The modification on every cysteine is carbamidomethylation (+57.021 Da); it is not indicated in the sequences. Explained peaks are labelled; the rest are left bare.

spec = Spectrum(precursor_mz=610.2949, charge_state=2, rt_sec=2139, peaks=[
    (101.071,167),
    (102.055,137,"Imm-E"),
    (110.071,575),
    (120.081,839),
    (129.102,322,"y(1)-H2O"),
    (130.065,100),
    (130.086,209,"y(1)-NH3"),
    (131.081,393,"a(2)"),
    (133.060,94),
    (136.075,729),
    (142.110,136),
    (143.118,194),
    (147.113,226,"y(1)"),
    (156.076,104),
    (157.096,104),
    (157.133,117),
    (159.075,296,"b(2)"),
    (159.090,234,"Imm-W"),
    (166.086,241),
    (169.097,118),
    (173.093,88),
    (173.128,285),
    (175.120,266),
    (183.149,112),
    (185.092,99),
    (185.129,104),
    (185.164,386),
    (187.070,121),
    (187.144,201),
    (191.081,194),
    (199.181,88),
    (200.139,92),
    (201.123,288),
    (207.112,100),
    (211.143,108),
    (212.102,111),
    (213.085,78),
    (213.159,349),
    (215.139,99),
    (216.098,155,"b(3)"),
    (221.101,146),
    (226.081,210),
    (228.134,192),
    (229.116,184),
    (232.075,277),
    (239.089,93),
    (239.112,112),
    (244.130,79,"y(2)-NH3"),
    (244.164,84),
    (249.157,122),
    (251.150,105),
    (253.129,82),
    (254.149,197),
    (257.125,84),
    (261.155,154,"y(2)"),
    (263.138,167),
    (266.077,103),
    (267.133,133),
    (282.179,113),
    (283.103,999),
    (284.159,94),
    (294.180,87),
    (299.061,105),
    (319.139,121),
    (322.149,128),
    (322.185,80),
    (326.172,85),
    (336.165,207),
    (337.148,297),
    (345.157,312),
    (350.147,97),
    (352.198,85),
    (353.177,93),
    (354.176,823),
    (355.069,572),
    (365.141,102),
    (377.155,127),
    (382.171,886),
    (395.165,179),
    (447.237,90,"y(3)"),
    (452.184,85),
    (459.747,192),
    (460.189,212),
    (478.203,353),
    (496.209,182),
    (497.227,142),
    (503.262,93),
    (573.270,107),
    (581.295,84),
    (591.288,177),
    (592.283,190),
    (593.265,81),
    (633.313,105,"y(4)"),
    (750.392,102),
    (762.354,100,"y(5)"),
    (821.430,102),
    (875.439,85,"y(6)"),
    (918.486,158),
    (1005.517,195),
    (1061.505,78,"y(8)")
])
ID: SAGEIEWWNK
P(correct): 0.90
PTMs: none; Formula: C56H78N14O17; Monoisotopic mass: 1218.5669 Da; Matched intensity: 14%; Backbone bonds with an ion: 8 of 9; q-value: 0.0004; Neutral mass: 1218.575 Da; Residues the ladder does not order: S1-A2

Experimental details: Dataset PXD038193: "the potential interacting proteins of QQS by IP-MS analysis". Sample organism: Arabidopsis thaliana. Proteins were cut into peptides with trypsin. MS2 spectra: HCD, acquired on LTQ.